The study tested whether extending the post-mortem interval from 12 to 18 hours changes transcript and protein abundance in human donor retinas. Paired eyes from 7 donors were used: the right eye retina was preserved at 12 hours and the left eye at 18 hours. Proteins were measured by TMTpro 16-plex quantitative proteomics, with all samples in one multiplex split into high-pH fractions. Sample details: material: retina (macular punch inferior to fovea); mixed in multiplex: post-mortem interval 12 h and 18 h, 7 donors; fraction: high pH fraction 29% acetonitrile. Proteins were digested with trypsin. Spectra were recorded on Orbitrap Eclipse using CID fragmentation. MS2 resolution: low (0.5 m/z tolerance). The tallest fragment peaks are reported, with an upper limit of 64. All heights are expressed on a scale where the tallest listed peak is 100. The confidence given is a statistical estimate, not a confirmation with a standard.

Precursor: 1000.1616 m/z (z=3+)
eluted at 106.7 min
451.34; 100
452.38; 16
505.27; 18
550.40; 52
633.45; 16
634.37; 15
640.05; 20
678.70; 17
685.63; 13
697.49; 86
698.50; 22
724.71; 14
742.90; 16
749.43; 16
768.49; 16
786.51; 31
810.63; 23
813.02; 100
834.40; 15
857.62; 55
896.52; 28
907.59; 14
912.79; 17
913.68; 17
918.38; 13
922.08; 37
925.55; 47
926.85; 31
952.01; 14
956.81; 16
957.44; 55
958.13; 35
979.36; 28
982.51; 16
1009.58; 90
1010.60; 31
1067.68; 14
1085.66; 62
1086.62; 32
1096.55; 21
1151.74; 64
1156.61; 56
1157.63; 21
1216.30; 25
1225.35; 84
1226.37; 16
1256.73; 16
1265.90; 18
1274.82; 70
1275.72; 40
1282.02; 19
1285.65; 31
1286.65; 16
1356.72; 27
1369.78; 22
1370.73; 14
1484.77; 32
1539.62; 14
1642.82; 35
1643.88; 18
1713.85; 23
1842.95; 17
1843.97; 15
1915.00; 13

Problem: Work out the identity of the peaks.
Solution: y1 +K[+304.2071] = 451.34 | y2 +V = 550.40 | y3 +M[+15.9949] = 697.49 | y4 +I = 810.63 | y5 +D = 925.55 | y6 +C[+57.0215] = 1085.66 | y7 +A = 1156.61 | y8 +E = 1285.65 | y9 +A = 1356.72 | y14(2+) = 952.01 | b2 +[+304.2071]-SI = 505.27 | b4 +ED = 749.43 | b5 +F = 896.52 | b6 +I = 1009.58 | b7 +S = 1096.55 | b8 +C[+57.0215] = 1256.73 | b9 +L = 1369.78 | b10 +D = 1484.77 | b10(2+) = 742.90 | b11(2+) +S = 786.51 | b12 +A = 1642.82 | b13 +A = 1713.85 | b13(2+) = 857.62 | b14 +E = 1842.95 | b14(2+) = 922.08 | b15(2+) +A = 957.44 | b18(2+) +C[+57.0215]DI = 1151.74 | b19(2+) +M[+15.9949] = 1225.35 | b20(2+) +V = 1274.82 | y5-H2O = 907.59 | b12-H2O(2+) = 813.02 | b19-H2O(2+) = 1216.30 | y1 M+1 = 452.38 | y3 M+1 = 698.50 | b6 M+1 = 1010.60 | y6 M+1 = 1086.62 | y7 M+1 = 1157.63 | y8 M+1 = 1286.65 | b9 M+1 = 1370.73 | b12 M+1 = 1643.88 | b14 M+1 = 1843.97

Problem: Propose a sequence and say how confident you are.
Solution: [+304.2071]-SIEDFISC[+57.0215]LDSAAEAC[+57.0215]DIM[+15.9949]VK[+304.2071]
Estimated confidence: 99%

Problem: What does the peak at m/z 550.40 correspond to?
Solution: m/z 550.40 represents y2, namely the last 2 residues (VK), charge 1+.

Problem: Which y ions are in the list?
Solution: y1, y2, y3, y4, y5, y6, y7, y8, y9 and y14.

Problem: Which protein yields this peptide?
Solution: E3 UFM1-protein ligase 1 (UFL1, O94874), residues 634 to 654.

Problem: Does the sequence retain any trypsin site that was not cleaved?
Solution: No missed sites.